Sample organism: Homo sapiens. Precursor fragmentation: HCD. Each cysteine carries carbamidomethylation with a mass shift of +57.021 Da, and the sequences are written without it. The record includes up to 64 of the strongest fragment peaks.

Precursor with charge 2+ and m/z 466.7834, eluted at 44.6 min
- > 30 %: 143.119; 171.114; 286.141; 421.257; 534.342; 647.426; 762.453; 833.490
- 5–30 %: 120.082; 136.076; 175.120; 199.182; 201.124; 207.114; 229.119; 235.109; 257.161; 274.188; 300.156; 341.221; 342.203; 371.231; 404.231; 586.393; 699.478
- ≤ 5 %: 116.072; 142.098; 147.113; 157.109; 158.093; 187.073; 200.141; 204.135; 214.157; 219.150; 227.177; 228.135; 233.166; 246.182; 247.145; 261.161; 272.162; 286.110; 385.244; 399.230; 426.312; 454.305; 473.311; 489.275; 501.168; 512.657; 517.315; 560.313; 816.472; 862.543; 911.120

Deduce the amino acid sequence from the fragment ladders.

Neutral mass 931.552 Da (precursor m/z 466.7834, 2+).

y ions read from the C-terminal end; the starting point is water plus a proton (19.018):
y1 175.120: +156.102 = R
y2 274.188: +99.068 = V
y3 421.257: +147.069 = F
y4 534.342: +113.085 = L/I
y5 647.426: +113.084 = L/I
y6 762.453: +115.027 = D
y7 833.490: +71.037 = A
Whole peptide (MH+) minus the last y ion: 99.07 = V

b ladder (N-terminus first), start = proton (1.007):
b2 171.114: +170.107 = tentatively A + V, or G + L/I, order unknown
b3 286.141: +115.027 = D
b4 399.230: +113.089 = L/I

The spectrum is assigned to VADILFVR, calculated mass 931.549 Da. The steps do not tell L from I, so the letters chosen there are not shown by the ladders.

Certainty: very high
Marked peaks: 120.082 F immonium; 143.119 a2; 157.109 y1-H2O; 158.093 y1-NH3; 171.114 b2; 175.120 y1; 187.073 AD internal; 199.182 IL-CO internal; 201.124 DI-CO internal; 219.150 FV-CO internal; 227.177 IL internal; 229.119 DI internal; 233.166 LF-CO internal; 247.145 FV internal; 257.161 y2-NH3; 261.161 LF internal; 274.188 y2; 286.141 b3; 300.156 ADI internal; 342.203 DIL internal; 371.231 a4; 399.230 b4; 404.231 y3-NH3; 421.257 y3; 473.311 ILFV internal; 489.275 DILF internal; 517.315 y4-NH3; 534.342 y4; 647.426 y5; 762.453 y6; 816.472 y7-NH3; 833.490 y7